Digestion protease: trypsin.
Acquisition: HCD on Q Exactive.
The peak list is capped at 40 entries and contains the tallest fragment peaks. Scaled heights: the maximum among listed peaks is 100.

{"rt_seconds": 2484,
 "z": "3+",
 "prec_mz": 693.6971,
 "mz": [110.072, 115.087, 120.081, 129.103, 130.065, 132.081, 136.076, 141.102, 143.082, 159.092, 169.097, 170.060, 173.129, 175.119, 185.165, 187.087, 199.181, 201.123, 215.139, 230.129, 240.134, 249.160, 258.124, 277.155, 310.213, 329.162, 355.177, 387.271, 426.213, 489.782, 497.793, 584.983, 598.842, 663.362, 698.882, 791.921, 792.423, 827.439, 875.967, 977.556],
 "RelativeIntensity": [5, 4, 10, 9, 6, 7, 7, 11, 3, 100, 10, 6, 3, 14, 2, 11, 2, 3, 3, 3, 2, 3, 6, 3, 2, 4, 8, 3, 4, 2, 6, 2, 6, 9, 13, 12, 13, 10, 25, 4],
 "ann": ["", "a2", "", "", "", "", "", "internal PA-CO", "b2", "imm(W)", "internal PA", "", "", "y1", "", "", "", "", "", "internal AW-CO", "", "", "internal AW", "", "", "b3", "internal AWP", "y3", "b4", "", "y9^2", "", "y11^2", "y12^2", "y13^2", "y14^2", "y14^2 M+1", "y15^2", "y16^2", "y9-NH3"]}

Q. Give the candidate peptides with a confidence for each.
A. AAWPAWAETTPPARGEIVR (0.99)

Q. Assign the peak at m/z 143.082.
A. The peak at m/z 143.082 comes from b2, that is, the first 2 residues (AA), charge 1+.

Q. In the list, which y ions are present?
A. y1, y3, y9, y11, y12, y13, y14, y15 and y16.